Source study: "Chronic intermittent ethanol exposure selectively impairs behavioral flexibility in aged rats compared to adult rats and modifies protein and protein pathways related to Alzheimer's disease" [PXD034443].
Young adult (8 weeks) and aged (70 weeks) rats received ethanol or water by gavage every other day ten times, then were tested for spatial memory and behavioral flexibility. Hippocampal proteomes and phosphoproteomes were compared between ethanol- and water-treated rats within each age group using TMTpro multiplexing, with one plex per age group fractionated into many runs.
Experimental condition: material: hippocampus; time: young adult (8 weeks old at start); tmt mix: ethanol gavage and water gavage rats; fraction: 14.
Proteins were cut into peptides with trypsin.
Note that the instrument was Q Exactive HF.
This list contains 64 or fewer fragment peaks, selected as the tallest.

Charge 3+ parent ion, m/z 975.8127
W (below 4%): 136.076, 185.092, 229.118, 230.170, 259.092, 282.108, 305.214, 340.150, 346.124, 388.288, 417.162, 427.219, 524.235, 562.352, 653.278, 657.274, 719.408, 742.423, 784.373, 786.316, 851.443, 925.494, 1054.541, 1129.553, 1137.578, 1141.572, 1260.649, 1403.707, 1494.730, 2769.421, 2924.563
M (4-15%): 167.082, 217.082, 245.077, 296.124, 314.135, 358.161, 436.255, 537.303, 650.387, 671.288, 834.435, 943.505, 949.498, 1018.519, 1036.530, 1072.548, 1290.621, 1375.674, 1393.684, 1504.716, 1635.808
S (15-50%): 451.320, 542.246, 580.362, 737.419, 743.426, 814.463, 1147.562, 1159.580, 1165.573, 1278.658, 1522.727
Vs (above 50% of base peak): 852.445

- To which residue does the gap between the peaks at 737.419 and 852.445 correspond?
  Peak-to-peak difference 115.026; matches aspartate (D), residue mass 115.027.

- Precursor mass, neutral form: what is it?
  Taking the proton mass 1.00728 off the m/z and then multiplying by 3 gives 2924.416 Da.

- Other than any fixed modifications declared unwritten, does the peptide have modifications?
  Yes, report a TMTpro tag on the N-terminus and a TMTpro tag on K20.

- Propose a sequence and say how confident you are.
  (tmtpro)-MTLSDPSELDELMSEEAYEK(tmtpro)
Match confidence: 99%
Competing matches: -

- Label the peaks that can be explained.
  b5 (852.445) | y3 (743.426) | b8 (1165.573) | y2 (580.362) | y1 (451.320) | b11 (1522.727) | b8-H2O (1147.562) | y4 (814.463) | b9 (1278.658) | b4 (737.419) | y7 (1159.580) | int. PSELD (542.246) | y5 (943.505) | b3 (650.387) | b7 (1036.530) | b10 (1393.684) | b7-H2O (1018.519) | b6 (949.498) | int. ELD (358.161) | int. PSELDE (671.288) | y8 (1290.621) | int. DE (245.077) | int. PSE-H2O (296.124) | b1 (436.255) | y6 (1072.548) | b12 (1635.808) | b2 (537.303) | int. PSE (314.135) | b11-H2O (1504.716) | b5-H2O (834.435) | b10-H2O (1375.674) | int. SE (217.082) | int. PS-H2O (167.082) | y2-H2O (562.352) | int. LD (229.118) | b9-H2O (1260.649) | cleaved tag (305.214) | y5-H2O (925.494) | int. SEE (346.124) | int. ELD-H2O (340.150) | int. PS (185.092) | y7-H2O (1141.572) | immonium Y (136.076) | int. PSEL (427.219) | a11 (1494.730) | a8 (1137.578) | y9 (1403.707) | y6-H2O (1054.541) | b4-H2O (719.408) | int. SEEA (417.162) | int. EE (259.092)

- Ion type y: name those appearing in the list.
  y1, y2, y3, y4, y5, y6, y7, y8 and y9.

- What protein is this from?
  Glycine cleavage system H protein, mitochondrial (Gcsh, Q5I0P2), residues 144 to 163 (shared; other genes: 2).

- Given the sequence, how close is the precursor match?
  We calculate m/z 975.8129, so the error is -0.2 ppm.